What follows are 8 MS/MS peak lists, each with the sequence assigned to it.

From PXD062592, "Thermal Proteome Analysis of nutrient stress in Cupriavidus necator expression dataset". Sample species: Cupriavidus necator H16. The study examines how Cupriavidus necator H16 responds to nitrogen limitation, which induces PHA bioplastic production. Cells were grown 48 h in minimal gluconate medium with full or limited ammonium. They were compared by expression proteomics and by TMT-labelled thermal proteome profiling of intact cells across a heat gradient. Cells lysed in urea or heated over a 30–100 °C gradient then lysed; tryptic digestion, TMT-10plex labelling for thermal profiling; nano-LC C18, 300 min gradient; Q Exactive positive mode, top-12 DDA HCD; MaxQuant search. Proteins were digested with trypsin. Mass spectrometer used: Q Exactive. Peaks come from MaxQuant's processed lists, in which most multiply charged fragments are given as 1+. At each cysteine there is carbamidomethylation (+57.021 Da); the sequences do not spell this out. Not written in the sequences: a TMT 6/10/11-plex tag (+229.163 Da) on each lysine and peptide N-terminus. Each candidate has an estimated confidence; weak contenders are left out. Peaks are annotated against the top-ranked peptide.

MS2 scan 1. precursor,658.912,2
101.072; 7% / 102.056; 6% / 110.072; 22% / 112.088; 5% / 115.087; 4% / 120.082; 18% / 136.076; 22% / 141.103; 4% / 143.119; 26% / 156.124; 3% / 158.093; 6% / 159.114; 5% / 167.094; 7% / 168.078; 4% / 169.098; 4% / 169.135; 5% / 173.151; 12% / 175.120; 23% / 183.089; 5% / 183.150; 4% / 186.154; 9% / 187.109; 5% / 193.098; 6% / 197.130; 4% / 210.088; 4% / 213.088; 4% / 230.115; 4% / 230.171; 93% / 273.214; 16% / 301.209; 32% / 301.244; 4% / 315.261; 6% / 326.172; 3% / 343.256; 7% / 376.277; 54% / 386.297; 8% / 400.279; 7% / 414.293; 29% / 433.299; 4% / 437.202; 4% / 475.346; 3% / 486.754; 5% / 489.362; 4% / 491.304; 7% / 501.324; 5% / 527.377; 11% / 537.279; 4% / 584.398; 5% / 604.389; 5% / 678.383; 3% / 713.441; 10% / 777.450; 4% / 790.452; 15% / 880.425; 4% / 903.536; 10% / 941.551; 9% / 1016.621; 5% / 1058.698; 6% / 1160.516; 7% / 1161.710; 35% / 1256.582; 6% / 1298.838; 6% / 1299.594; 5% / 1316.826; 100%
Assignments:
- 376.28: y1 +K
- 491.30: y2 +D
- 604.39: y3 +I
- 790.45: y5 +GE
- 903.54: y6 +I
- 1016.62: y7 +I
- 301.21: b1 +A
- 414.29: b2 +I
- 527.38: b3 +I
- 584.40: b4 +G
- 713.44: b5 +E
- 941.55: b7 +ID
- 273.21: a1
- 386.30: a2
- 1316.83: precursor
- 102.06: E immonium
- 230.17: whole tag
Call: AIIGEIDK
Match confidence: 99%
Modified residues: only the fixed ones
Formula: C54[13C]8H107N11[15N]2O17
Calculated mass: 1315.8117 Da
Explained intensity: 54%
Bonds covered: 7 of 7

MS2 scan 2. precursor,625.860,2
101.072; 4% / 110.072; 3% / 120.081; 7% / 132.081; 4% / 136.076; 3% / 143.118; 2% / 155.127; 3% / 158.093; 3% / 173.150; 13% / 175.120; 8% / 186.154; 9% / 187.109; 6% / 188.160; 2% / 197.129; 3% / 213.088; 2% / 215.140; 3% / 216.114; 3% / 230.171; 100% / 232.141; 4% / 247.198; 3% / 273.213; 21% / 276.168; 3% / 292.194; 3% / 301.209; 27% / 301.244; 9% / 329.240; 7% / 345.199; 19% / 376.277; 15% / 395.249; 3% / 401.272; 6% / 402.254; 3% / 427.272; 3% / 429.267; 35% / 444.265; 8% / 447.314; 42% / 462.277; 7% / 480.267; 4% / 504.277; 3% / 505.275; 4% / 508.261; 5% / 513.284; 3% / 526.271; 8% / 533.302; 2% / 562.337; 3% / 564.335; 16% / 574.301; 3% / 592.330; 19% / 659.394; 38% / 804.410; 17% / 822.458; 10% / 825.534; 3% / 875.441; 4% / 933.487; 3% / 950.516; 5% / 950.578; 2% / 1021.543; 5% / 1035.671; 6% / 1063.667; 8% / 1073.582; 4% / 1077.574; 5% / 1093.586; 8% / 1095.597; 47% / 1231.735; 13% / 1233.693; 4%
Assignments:
- 376.28: y1 +K
- 447.31: y2 +A
- 562.34: y3 +D
- 659.39: y4 +P
- 822.46: y5 +Y
- 950.52: y6 +Q
- 301.21: b1 +A
- 429.27: b2 +Q
- 592.33: b3 +Y
- 804.41: b5 +PD
- 875.44: b6 +A
- 933.49: y6-NH3
- 273.21: a1
- 401.27: a2
- 564.34: a3
- 213.09: internal PD
- 101.07: Q immonium
- 136.08: Y immonium
- 230.17: whole tag
Call: AQYPDAK
Match confidence: 99%
Modified residues: only the fixed ones
Formula: C51[13C]8H93N11[15N]2O16
Calculated mass: 1249.7072 Da
Explained intensity: 57%
Bonds covered: 6 of 6

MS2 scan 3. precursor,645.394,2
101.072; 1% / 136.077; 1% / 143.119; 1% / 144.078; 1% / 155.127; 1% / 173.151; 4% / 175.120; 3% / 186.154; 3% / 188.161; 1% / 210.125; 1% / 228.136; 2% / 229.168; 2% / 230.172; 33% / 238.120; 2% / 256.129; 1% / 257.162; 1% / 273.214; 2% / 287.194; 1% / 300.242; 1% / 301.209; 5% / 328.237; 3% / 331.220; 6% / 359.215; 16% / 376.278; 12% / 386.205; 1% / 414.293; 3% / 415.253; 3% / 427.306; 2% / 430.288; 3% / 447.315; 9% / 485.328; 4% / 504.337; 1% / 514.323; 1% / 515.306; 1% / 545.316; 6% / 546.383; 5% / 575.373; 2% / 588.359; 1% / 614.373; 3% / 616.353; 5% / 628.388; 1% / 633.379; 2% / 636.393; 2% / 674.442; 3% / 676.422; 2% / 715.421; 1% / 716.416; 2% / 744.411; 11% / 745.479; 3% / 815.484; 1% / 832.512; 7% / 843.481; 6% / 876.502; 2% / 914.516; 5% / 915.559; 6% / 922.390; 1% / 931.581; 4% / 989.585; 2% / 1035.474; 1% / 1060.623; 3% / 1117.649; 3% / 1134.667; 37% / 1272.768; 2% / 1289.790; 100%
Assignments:
- 376.28: y1 +K
- 504.34: y2 +Q
- 575.37: y3 +A
- 676.42: y4 +T
- 876.50: y6 +AE
- 989.59: y7 +L
- 301.21: b1 +A
- 414.29: b2 +L
- 485.33: b3 +A
- 614.37: b4 +E
- 715.42: b5 +T
- 914.52: b7 +AQ
- 273.21: a1
- 636.39: precursor-H2O++
- 1289.79: precursor
- 101.07: Q immonium
- 230.17: whole tag
Call: ALAETAQK
Match confidence: 90%
Modified residues: only the fixed ones
Formula: C51[13C]8H102N12[15N]2O17
Calculated mass: 1288.7756 Da
Explained intensity: 49%
Bonds covered: 7 of 7

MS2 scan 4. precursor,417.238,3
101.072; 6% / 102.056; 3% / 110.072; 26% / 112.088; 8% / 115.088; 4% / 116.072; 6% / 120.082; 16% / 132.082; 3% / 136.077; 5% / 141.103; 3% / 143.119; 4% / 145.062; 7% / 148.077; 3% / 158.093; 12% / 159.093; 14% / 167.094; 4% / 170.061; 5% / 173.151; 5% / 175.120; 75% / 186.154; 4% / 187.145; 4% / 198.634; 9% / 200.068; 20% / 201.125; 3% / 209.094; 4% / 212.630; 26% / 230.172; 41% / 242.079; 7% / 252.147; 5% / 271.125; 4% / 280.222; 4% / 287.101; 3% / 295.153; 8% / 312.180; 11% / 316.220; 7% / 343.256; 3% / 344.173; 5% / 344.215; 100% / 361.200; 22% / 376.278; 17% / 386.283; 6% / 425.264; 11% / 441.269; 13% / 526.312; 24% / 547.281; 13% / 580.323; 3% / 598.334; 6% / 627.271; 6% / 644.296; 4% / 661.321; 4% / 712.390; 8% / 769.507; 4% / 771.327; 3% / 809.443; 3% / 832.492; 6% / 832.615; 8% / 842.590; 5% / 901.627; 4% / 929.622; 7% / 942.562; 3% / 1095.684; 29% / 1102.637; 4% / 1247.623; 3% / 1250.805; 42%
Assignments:
- 175.12: y1 +R
- 312.18: y2 +H
- 425.26: y3 +I
- 526.31: y4 +T
- 712.39: y5 +W
- 809.44: y6 +P
- 344.22: b1 +N
- 441.27: b2 +P
- 158.09: y1-NH3
- 295.15: y2-NH3
- 316.22: a1
- 110.07: H immonium
- 112.09: R-NH3 immonium
- 159.09: W immonium
- 230.17: whole tag
Call: NPPWTIHR
Match confidence: 99%
Modified residues: only the fixed ones
Formula: C55[13C]4H89N16[15N]O13
Calculated mass: 1248.6930 Da
Explained intensity: 49%
Bonds covered: 7 of 7

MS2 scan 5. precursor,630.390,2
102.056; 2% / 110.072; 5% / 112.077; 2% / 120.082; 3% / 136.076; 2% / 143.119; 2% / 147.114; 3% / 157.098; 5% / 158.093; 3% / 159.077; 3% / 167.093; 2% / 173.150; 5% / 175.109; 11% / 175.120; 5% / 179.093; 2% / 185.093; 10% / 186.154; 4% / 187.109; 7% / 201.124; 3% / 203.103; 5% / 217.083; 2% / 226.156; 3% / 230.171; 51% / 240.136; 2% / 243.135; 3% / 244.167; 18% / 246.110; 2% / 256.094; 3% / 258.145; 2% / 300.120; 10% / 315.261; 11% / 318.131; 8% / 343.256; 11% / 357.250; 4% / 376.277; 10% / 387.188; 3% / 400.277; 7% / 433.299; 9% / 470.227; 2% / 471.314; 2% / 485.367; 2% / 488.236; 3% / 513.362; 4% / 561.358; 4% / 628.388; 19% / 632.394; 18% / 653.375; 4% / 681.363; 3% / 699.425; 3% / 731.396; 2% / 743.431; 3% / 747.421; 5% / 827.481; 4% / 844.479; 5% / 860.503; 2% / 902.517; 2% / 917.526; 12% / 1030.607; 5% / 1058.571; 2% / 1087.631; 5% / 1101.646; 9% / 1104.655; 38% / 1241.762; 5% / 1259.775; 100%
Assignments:
- 376.28: y1 +K
- 433.30: y2 +G
- 561.36: y3 +Q
- 632.39: y4 +A
- 747.42: y5 +D
- 860.50: y6 +L
- 917.53: y7 +G
- 343.26: b1 +I
- 400.28: b2 +G
- 513.36: b3 +L
- 628.39: b4 +D
- 699.43: b5 +A
- 827.48: b6 +Q
- 315.26: a1
- 485.37: a3
- 1259.78: precursor
- 230.17: whole tag
Call: IGLDAQGK
Match confidence: 99%
Modified residues: only the fixed ones
Formula: C50[13C]8H100N12[15N]2O16
Calculated mass: 1258.7651 Da
Explained intensity: 54%
Bonds covered: 7 of 7

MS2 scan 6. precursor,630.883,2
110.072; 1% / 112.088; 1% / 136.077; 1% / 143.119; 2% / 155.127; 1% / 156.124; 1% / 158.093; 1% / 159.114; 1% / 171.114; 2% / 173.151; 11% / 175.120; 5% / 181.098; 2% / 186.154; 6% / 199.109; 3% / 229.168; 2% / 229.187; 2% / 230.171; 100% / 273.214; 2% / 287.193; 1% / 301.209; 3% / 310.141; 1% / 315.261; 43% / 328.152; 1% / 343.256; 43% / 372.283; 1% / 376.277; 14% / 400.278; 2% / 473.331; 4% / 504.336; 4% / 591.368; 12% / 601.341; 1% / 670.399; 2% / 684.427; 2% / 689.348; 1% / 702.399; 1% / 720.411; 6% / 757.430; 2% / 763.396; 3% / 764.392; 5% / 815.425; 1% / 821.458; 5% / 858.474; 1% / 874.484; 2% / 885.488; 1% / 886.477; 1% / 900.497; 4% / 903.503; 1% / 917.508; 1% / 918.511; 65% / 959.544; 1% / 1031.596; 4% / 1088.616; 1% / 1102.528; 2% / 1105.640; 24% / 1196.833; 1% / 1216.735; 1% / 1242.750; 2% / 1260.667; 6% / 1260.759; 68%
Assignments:
- 376.28: y1 +K
- 504.34: y2 +Q
- 591.37: y3 +S
- 720.41: y4 +E
- 821.46: y5 +T
- 918.51: y6 +P
- 343.26: b1 +I
- 670.40: b4 +PTE
- 757.43: b5 +S
- 885.49: b6 +Q
- 702.40: y4-H2O
- 900.50: y6-H2O
- 315.26: a1
- 1260.76: precursor
- 171.11: internal PT-CO
- 181.10: internal PT-H2O
- 199.11: internal PT
- 310.14: internal PTE-H2O
- 328.15: internal PTE
- 230.17: whole tag
Call: IPTESQK
Match confidence: 99%
Modified residues: only the fixed ones
Formula: C50[13C]8H99N11[15N]2O17
Calculated mass: 1259.7491 Da
Explained intensity: 77%
Bonds covered: 6 of 6

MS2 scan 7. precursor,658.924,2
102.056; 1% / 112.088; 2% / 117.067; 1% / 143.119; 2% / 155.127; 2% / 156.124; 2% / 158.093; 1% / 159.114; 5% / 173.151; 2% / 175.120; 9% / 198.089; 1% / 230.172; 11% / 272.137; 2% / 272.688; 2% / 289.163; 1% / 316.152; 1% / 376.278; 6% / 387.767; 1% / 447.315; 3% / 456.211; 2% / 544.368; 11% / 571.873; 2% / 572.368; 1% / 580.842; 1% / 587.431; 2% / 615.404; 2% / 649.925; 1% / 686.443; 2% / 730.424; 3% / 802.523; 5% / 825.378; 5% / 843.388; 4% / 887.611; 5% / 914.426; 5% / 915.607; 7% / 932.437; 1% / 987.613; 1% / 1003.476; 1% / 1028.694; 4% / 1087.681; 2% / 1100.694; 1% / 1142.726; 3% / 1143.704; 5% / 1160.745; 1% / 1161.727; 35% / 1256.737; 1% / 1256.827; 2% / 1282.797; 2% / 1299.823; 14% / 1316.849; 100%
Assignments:
- 175.12: y1 +R
- 289.16: y2 +N
- 730.42: y7
- 587.43: b1 +K
- 802.52: b4 +AGS
- 915.61: b5 +I
- 1028.69: b6 +I
- 1142.73: b7 +N
- 571.87: b7++
- 158.09: y1-NH3
- 272.14: y2-NH3
- 887.61: a5
- 649.93: precursor-H2O++
- 1316.85: precursor
- 112.09: R-NH3 immonium
- 230.17: whole tag
Call: KAGSIINR
Match confidence: 90%
Modified residues: only the fixed ones
Formula: C52[13C]8H107N15[15N]2O15
Calculated mass: 1315.8342 Da
Explained intensity: 55%
Bonds covered: 5 of 7

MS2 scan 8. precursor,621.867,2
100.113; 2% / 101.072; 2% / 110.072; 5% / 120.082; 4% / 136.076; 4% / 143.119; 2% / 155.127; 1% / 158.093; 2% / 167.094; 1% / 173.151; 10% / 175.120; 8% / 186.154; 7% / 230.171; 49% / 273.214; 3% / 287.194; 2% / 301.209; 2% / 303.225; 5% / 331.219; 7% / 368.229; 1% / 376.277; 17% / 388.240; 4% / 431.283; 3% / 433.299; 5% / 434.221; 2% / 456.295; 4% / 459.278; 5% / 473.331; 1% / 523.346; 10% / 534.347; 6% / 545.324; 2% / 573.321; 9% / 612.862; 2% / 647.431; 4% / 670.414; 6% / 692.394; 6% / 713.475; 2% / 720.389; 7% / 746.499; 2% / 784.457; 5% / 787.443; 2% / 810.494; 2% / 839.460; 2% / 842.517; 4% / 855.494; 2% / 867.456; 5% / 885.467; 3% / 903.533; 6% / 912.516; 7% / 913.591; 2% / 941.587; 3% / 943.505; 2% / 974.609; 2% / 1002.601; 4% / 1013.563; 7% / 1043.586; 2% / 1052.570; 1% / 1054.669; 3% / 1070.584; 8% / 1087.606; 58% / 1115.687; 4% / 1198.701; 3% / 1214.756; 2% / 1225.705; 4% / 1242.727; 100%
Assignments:
- 376.28: y1 +K
- 523.35: y2 +F
- 670.41: y3 +F
- 784.46: y4 +N
- 855.49: y5 +A
- 912.52: y6 +G
- 331.22: b1 +T
- 388.24: b2 +G
- 459.28: b3 +A
- 573.32: b4 +N
- 720.39: b5 +F
- 867.46: b6 +F
- 303.23: a1
- 431.28: a3
- 545.32: a4
- 692.39: a5
- 839.46: a6
- 612.86: precursor-H2O++
- 1242.73: precursor
- 120.08: F immonium
- 230.17: whole tag
Call: TGANFFK
Match confidence: 99%
Modified residues: only the fixed ones
Formula: C53[13C]8H93N11[15N]2O14
Calculated mass: 1241.7174 Da
Explained intensity: 56%
Bonds covered: 6 of 6